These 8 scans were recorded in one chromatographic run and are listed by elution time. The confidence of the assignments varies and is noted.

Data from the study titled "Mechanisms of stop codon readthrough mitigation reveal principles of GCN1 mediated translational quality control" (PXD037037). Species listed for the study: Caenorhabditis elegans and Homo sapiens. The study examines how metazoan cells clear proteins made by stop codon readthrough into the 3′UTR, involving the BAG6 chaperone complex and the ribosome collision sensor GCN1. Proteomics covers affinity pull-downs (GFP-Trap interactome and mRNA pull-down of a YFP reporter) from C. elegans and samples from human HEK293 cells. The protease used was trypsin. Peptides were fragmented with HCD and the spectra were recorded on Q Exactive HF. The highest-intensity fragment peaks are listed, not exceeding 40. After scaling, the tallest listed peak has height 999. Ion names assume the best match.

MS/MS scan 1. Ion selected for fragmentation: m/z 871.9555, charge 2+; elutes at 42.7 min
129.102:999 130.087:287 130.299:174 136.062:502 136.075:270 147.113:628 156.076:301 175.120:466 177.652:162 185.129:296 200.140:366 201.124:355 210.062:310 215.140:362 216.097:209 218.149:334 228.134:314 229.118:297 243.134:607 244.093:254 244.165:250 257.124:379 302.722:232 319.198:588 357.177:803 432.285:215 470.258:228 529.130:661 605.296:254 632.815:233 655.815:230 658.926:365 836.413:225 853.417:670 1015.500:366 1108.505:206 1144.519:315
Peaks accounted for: 147.113 = y(1) +K, 218.149 = y(2) +A, 319.198 = y(3) +T, 432.285 = y(4) +I, 1015.500 = y(9), 243.134 = b(2) +IE, 357.177 = b(3) +N, 470.258 = b(4) +L, 605.296 = b(10)++, 655.815 = b(11)++ +T, 129.102 = y(1)-H2O, 130.087 = y(1)-NH3, 200.140 = y(2)-H2O, 201.124 = y(2)-NH3, 215.140 = a(2)
Hits:
#1 IENLKEDEHTTITAK as its M+1 isotope (confidence 0.99)

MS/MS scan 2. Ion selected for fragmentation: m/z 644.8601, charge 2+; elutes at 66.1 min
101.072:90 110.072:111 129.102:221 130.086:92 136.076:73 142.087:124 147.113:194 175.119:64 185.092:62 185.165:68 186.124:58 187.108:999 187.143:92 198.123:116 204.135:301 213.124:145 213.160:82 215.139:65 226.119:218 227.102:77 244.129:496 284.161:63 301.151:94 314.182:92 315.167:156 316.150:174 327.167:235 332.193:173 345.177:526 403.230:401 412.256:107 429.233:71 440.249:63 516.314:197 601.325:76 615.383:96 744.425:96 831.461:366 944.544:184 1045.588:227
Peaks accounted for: 147.113 = y(1) +K, 204.135 = y(2) +G, 332.193 = y(3) +Q, 403.230 = y(4) +A, 516.314 = y(5) +I, 615.383 = y(6) +V, 744.425 = y(7) +E, 831.461 = y(8) +S, 944.544 = y(9) +I, 1045.588 = y(10) +T, 244.129 = b(2) +GK(+58.01), 345.177 = b(3) +T, 129.102 = y(1)-H2O, 130.086 = y(1)-NH3, 186.124 = y(2)-H2O, 187.108 = y(2)-NH3, 314.182 = y(3)-H2O, 315.167 = y(3)-NH3, 226.119 = b(2)-H2O, 227.102 = b(2)-NH3, 327.167 = b(3)-H2O, 440.249 = b(4)-H2O, 185.165 = VI-CO internal, 187.143 = TI-CO internal, 213.160 = VI internal, 215.139 = TI internal, 316.150 = SEV internal, 412.256 = VIAQ internal, 429.233 = ISEV internal, 101.072 = immonium Q
Hits:
#1 GK(+58.01)TISEVIAQGK (confidence 0.75)

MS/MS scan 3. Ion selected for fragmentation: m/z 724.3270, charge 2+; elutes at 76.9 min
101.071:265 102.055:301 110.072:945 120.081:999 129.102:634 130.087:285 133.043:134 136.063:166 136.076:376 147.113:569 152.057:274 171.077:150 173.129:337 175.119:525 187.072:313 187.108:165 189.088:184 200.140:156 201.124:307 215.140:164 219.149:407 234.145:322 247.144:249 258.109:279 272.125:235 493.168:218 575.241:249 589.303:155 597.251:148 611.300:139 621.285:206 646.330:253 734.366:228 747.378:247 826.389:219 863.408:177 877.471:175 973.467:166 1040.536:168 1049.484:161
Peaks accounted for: 147.113 = y(1) +K, 611.300 = y(5), 826.389 = y(7) +SQ, 973.467 = y(8) +F, 129.102 = y(1)-H2O, 130.087 = y(1)-NH3, 102.055 = a(1), 189.088 = a(2), 258.109 = GEA internal, 101.071 = immonium Q, 120.081 = immonium F
Hits:
#1 ESGEAFSQFTSEK as its M+1 isotope (confidence 0.75)

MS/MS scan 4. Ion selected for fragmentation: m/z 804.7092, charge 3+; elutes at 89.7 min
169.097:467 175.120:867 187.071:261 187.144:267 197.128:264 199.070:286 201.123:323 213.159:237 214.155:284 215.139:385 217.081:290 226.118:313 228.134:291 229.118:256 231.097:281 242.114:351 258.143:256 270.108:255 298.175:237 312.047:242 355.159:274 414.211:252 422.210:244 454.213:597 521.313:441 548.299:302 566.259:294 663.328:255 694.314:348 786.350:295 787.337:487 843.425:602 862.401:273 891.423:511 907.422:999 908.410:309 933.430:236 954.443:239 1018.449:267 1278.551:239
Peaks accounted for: no assignments
Hits: no confident match

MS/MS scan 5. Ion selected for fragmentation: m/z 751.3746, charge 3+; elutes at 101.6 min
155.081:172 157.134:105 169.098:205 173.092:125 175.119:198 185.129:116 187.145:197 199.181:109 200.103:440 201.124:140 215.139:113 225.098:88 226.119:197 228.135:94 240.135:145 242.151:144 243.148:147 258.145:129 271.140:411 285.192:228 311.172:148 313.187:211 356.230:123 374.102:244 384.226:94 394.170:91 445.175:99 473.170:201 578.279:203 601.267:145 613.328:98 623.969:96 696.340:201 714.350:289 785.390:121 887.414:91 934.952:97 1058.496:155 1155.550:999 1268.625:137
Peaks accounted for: no assignments
Hits: no reliable match

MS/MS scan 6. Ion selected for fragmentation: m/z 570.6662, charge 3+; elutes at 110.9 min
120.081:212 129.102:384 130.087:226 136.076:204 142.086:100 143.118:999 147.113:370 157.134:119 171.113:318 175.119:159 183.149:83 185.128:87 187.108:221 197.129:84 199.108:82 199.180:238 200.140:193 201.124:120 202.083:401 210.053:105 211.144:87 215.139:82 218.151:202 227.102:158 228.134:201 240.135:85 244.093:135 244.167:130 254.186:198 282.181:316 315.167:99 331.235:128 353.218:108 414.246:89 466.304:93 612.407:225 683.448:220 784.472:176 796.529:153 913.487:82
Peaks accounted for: 147.113 = y(1) +K, 218.151 = y(2) +A, 331.235 = y(3) +I, 612.407 = y(6) +PAL, 683.448 = y(7) +A, 796.529 = y(8) +I, 171.113 = b(2) +AV, 129.102 = y(1)-H2O, 130.087 = y(1)-NH3, 200.140 = y(2)-H2O, 201.124 = y(2)-NH3, 240.135 = b(3)-H2O, 143.118 = a(2), 282.181 = IAP internal, 315.167 = SNI internal, 353.218 = IAPA internal, 466.304 = PALIA internal
Hits:
#1 AVSNINEK(+58.01)IAPALIAK (confidence 0.35)

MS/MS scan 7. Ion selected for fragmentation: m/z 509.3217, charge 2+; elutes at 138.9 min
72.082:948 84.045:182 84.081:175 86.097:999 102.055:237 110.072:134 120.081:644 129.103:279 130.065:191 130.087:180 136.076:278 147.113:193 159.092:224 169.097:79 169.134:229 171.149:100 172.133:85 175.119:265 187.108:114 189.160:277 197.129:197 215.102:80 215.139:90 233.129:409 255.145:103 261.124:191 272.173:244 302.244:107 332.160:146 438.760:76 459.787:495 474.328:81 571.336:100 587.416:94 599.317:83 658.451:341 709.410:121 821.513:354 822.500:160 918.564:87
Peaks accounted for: 147.113 = y(1) +K, 821.513 = y(6), 918.564 = y(7) +P, 459.787 = y(7)++, 197.129 = b(2) +VP, 129.103 = y(1)-H2O, 130.087 = y(1)-NH3, 169.134 = a(2), 72.082 = immonium V, 84.081 = immonium K-NH3, 86.097 = immonium L/I, 136.076 = immonium Y
Hits:
#1 VPK(+58.01)YVLIK (confidence 0.35)

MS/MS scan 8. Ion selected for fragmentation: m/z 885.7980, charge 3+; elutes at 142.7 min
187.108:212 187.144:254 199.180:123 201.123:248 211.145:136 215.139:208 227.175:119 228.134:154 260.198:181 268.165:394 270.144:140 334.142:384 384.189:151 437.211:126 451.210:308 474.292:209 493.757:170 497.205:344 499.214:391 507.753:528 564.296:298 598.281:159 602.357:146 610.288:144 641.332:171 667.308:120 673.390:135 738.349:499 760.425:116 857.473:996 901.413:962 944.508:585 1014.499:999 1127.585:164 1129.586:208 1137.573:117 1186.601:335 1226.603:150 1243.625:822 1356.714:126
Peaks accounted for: 260.198 = y(2) +LK, 474.292 = y(4) +DV, 602.357 = y(5) +Q, 673.390 = y(6) +A, 760.425 = y(7) +S, 857.473 = y(8) +P, 944.508 = y(9) +S, 1129.586 = y(11) +NA, 1186.601 = y(12) +G, 1243.625 = y(13) +G, 1356.714 = y(14) +L, 334.142 = b(2) +M(+15.99)K(+58.01), 497.205 = b(3) +Y, 610.288 = b(4) +L, 667.308 = b(5) +G, 738.349 = b(6) +A, 901.413 = b(7) +Y, 451.210 = b(7)++, 1014.499 = b(8) +L, 507.753 = b(8)++, 1127.585 = b(9) +L, 564.296 = b(9)++, 1226.603 = y(13)-NH3, 270.144 = b(2)-CH4SO, 641.332 = b(11)-H2O++, 187.144 = TL-CO internal, 199.180 = LL-CO internal, 215.139 = TL internal, 227.175 = LL internal, 228.134 = LGG internal, 384.189 = PSAQ internal, 499.214 = PSAQD internal, 598.281 = PSAQDV internal
Hits:
#1 M(+15.99)K(+58.01)YLGAYLLATLGGNASPSAQDVLK (confidence 0.75)